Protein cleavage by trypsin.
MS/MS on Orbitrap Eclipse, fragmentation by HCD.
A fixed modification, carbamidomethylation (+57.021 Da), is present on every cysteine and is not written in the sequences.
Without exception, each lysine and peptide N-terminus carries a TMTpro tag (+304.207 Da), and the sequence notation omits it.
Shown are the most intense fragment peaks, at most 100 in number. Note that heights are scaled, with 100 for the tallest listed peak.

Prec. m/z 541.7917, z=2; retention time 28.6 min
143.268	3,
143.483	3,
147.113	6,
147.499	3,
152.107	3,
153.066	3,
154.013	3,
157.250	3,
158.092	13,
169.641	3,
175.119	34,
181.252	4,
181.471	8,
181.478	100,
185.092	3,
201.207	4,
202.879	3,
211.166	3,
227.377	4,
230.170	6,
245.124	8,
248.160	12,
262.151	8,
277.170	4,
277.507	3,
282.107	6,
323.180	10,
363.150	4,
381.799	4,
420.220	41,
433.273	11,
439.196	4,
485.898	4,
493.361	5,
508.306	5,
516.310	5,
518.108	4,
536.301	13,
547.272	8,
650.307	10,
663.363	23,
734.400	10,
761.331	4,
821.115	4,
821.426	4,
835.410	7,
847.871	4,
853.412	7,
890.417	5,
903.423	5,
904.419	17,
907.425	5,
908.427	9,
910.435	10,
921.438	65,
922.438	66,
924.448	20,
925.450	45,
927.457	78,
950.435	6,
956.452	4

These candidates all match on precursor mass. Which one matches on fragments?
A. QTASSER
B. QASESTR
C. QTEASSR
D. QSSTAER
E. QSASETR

C. The matched b and y ions number 3 for A, 3 for B, 8 for C, 3 for D and 3 for E.

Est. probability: 0.90
Fragment ions:
- 175.119: y1 +R
- 262.151: y2 +S
- 420.220: y4 +AS
- 650.307: y6 +TE
- 433.273: b1 +Q
- 663.363: b3 +TE
- 734.400: b4 +A
- 821.426: b5 +S
- 158.092: y1-NH3
- 245.124: y2-NH3
- 516.310: b2-H2O